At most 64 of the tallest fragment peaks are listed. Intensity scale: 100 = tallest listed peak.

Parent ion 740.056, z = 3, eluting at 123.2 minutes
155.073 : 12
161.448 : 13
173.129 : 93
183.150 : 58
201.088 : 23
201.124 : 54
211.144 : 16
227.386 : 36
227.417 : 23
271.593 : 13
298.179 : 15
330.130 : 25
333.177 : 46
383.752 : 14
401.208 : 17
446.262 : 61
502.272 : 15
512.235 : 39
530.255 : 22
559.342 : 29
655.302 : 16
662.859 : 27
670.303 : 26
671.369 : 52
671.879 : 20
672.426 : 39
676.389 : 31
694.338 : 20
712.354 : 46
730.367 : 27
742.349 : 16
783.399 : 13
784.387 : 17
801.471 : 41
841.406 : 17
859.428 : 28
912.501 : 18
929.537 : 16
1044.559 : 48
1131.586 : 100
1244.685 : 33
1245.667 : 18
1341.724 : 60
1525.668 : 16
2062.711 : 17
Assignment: TVAEEVTFPLSDQEIILGEK
Match probability: 99%
Alternatives: none
Modified residues: none
Calculated mass: 2217.1416 Da
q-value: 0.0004
Species: Streptococcus pneumoniae
Order not fixed by the main ion series: T1-V2, A3-E4, V6-T7, G18-K20
Annotated peaks: 1131.586 = y10; 173.129 = a2; 446.262 = y4; 1341.724 = y12; 183.150 = internal PL-CO; 201.124 = b2; 671.369 = y12^2; 1044.559 = y9; 333.177 = y3; 712.354 = b7-H2O; 801.471 = y7; 672.426 = y6; 512.235 = b5-H2O; 1244.685 = y11; 559.342 = y5; 859.428 = b8-H2O; 730.367 = b7; 662.859 = y12-NH3^2; 670.303 = internal PLSDQE; 330.130 = internal AEE; 201.088 = internal AE; 530.255 = b5; 912.501 = y8-NH3; 401.208 = b4; 929.537 = y8; 211.144 = internal PL; 298.179 = internal PLS

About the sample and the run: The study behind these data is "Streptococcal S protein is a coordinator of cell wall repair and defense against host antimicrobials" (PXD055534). Origin (species): Streptococcus pneumoniae D39. Conditions of this sample: strain: D39; material: cell lysate; medium: C+Y medium; time: exponential phase (OD600 0.2); extract: GFP-Trap pull-down. For digestion, trypsin was used. Instrument for these spectra: Orbitrap Exploris 480.